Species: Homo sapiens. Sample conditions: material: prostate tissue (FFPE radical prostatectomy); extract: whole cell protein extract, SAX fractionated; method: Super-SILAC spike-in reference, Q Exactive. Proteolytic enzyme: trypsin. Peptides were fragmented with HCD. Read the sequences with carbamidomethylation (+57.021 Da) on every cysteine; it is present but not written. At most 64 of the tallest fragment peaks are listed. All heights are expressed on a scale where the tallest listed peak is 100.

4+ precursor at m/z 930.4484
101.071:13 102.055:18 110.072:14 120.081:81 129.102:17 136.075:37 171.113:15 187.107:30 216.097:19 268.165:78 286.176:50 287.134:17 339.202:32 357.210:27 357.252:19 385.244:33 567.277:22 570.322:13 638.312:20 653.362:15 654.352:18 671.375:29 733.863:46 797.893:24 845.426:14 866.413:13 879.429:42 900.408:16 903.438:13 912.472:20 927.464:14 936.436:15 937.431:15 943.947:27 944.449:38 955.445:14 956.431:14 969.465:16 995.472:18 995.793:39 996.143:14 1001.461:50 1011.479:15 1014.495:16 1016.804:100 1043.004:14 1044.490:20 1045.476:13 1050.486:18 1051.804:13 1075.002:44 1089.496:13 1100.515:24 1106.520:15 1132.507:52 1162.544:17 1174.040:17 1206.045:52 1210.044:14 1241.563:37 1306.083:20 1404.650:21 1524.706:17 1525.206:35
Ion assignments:
| m/z | ion |
|---|---|
| 733.863 | y11^2 |
| 797.893 | y12^2 +Q |
| 879.429 | y13^2 +Y |
| 943.947 | y14^2 +E |
| 1001.461 | y15^2 +D |
| 1075.002 | y16^2 +F |
| 1132.507 | y17^2 +D |
| 1206.045 | y18^2 +F |
| 1241.563 | y19^2 +A |
| 1306.083 | y20^2 +E |
| 936.436 | y22^3 +PV |
| 955.445 | y23^3 +G |
| 1524.706 | y25^2 +PS |
| 1016.804 | y25^3 |
| 1050.486 | y26^3 +T |
| 187.107 | b2 +VS |
| 286.176 | b3 +V |
| 385.244 | b4 +V |
| 570.322 | b6 +AN |
| 671.375 | b7 +T |
| 912.472 | b10 +PSG |
| 969.465 | y15-CH4SO^2 |
| 1100.515 | y17-CH4SO^2 |
| 1174.040 | y18-CH4SO^2 |
| 268.165 | b3-H2O |
| 653.362 | b7-H2O |
| 654.352 | b7-NH3 |
| 357.252 | a4 |
| 171.113 | internal VA |
| 216.097 | internal NT |
| 287.134 | internal ANT |
| 567.277 | internal PSGPVE |
| 101.071 | imm. Q |
| 102.055 | imm. E |
| 120.081 | imm. F |
| 136.075 | imm. Y |
| 944.449 | y14^2 13C |
| 1525.206 | y25^2 13C |
Best candidate: VSVVANTPSGPVEAFDFDEYQPEMLEKFRNM(ox)R 50%; alternatively VSVVANTPSGPVEAFDFDEYQPEM(ox)LEKFRNMR 50%
Positional isomers that this scan does not fully resolve.